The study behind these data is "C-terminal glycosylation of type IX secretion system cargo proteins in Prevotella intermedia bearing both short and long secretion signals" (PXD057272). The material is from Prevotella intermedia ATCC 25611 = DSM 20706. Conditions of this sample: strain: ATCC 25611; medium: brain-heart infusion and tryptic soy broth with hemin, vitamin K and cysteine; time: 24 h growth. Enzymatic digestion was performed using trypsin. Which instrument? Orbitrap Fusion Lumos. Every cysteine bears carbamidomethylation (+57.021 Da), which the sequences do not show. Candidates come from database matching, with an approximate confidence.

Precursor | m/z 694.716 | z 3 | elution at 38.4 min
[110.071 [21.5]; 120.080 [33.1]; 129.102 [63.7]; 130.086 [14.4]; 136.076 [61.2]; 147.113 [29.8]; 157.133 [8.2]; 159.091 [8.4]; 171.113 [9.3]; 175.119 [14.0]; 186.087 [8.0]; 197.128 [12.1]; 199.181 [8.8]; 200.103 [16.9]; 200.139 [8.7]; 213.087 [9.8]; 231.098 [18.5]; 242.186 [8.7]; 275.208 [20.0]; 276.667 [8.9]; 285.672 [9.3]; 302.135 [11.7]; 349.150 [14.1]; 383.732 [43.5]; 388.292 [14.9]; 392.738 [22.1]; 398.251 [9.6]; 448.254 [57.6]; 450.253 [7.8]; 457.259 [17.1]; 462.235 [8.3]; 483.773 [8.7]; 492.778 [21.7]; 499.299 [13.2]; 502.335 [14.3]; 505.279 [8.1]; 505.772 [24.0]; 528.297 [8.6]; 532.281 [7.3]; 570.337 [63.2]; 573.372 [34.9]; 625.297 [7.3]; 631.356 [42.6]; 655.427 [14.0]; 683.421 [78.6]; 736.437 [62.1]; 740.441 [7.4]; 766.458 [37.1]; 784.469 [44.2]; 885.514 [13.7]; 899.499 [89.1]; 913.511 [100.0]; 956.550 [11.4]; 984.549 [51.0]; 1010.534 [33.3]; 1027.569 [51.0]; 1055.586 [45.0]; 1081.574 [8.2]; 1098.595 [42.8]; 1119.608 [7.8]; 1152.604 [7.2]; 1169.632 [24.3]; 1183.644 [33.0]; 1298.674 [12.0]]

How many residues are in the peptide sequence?
Length: 18 residues.

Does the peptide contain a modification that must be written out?
No modifications to list.

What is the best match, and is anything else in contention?
RIQTALTEAAQYYANLKK
Est. probability: 99%

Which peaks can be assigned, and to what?
129.102: y1-H2O+
130.086: y1-NH3+
136.076: imm. Y
147.113: y1+
186.087: internal AN
200.103: internal AQ
213.087: internal TE-H2O
231.098: internal TE
242.186: internal LK
275.208: y2+
276.667: b5-H2O++
285.672: b5++
302.135: internal TEA
349.150: internal YAN
383.732: b7-H2O++
388.292: y3+
392.738: b7++
398.251: b3+
448.254: b8-H2O++
450.253: y7++
457.259: b8++
462.235: internal YANL
483.773: b9-H2O++
492.778: b9++
499.299: b4+
502.335: y4+
505.772: y8-NH3++
528.297: b10++
570.337: b5+
573.372: y5+
655.427: a6+
683.421: b6+
736.437: y6+
766.458: b7-H2O+
784.469: b7+
885.514: a8+
899.499: y7+
913.511: b8+
956.550: a9+
984.549: b9+
1010.534: y8-NH3+
1055.586: b10+
1081.574: y9-NH3+
1098.595: y9+
1152.604: y10-NH3+
1169.632: y10+
1183.644: b11+
1298.674: y11+

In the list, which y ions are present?
y1, y2, y3, y4, y5, y6, y7, y9, y10 and y11.

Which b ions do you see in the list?
b3, b4, b5, b6, b7, b8, b9, b10 and b11.